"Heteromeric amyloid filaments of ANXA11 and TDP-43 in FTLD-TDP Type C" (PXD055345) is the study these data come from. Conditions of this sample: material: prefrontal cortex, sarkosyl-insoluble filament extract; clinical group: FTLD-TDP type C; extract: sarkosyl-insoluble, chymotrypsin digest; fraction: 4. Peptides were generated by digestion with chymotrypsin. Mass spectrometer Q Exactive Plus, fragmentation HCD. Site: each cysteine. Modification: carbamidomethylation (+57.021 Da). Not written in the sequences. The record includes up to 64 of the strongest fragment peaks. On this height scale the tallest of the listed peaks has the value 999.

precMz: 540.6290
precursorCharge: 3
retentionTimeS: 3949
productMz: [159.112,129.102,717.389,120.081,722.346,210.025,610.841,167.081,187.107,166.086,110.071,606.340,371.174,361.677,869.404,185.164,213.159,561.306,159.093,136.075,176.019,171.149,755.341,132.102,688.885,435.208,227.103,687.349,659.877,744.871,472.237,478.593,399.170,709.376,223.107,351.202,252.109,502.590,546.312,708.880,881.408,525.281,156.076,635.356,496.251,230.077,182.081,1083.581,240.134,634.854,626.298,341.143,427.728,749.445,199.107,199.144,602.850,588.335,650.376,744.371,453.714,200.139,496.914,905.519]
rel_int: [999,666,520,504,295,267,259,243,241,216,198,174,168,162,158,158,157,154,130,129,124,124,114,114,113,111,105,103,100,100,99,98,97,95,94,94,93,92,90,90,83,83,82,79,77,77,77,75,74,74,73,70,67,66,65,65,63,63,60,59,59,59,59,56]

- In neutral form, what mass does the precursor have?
  It comes to 1618.865 Da, via (m/z − 1.00728) × 3.

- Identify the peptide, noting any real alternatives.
  1. SVDNLKLRDVEKGF, 99%

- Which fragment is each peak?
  [(120.08, "Imm-F"), (159.11, "a2"), (166.09, "y1"), (187.11, "b2"), (223.11, "y2"), (351.20, "y3"), (472.24, "internal DVEK"), (478.59, "y12 3+"), (546.31, "y9 2+"), (561.31, "y5-H2O"), (602.85, "y10 2+"), (659.88, "y11 2+"), (708.88, "y12-NH3 2+"), (709.38, "y12-NH3 2+ isotope"), (717.39, "y12 2+")]